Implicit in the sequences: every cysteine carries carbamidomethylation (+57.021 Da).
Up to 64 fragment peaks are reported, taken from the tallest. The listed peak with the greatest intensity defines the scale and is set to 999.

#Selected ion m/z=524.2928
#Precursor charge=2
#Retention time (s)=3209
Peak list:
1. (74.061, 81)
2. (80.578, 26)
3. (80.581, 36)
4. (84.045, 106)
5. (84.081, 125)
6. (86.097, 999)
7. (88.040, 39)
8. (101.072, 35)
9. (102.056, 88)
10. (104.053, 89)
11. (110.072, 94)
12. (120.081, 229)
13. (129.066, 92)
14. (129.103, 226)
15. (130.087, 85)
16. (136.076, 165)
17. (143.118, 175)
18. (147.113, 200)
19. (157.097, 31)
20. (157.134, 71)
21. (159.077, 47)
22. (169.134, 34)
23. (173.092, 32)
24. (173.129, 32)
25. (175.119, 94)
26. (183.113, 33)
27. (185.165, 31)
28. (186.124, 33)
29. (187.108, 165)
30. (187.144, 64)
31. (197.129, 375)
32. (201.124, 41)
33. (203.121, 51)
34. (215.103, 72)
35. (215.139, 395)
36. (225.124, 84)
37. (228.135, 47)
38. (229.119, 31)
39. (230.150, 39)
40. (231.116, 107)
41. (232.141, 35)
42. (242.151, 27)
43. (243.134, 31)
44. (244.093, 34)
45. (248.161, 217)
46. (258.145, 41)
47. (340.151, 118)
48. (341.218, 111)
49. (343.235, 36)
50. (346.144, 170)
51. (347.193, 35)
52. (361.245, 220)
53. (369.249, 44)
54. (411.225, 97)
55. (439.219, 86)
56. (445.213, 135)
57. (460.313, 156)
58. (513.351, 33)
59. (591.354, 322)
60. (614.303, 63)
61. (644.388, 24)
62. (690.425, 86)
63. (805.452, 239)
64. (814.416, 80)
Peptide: EIDVMVLTK [0.99]
Modifications: none
Formula: C46H82N10O15S
Theoretical neutral mass: 1046.5682 Da
Precursor error: +2.7 ppm
Cleavages seen: 7 of 8
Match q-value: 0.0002
Source protein: Uncharacterized protein (FUT82_09350, A0A0B7GYC7)
Location: 251-259
Fragment annotation: 74.061 is Imm-T; 84.045 is Imm-E-H2O; 84.081 is Imm-K-NH3; 86.097 is Imm-L/I; 88.040 is Imm-D; 102.056 is a(1); 104.053 is Imm-M; 129.103 is y(1)-H2O; 130.087 is y(1)-NH3; 147.113 is y(1); 187.108 is int DV-CO; 201.124 is int ID-CO; 203.121 is int VM-CO; 215.103 is int DV; 215.139 is a(2); 225.124 is b(2)-H2O; 229.119 is int ID; 230.150 is y(2)-H2O; 231.116 is int VM; 243.134 is b(2); 248.161 is y(2); 340.151 is b(3)-H2O; 343.235 is y(3)-H2O; 346.144 is int DVM; 361.245 is y(3); 439.219 is b(4)-H2O; 445.213 is int DVMV; 460.313 is y(4); 591.354 is y(5); 690.425 is y(6); 805.452 is y(7)

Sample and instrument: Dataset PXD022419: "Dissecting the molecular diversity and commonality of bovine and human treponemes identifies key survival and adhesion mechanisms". Sample details: organism: Treponema phagedenis; material: cell pellet. The protease used was trypsin. Instrument | Q Exactive.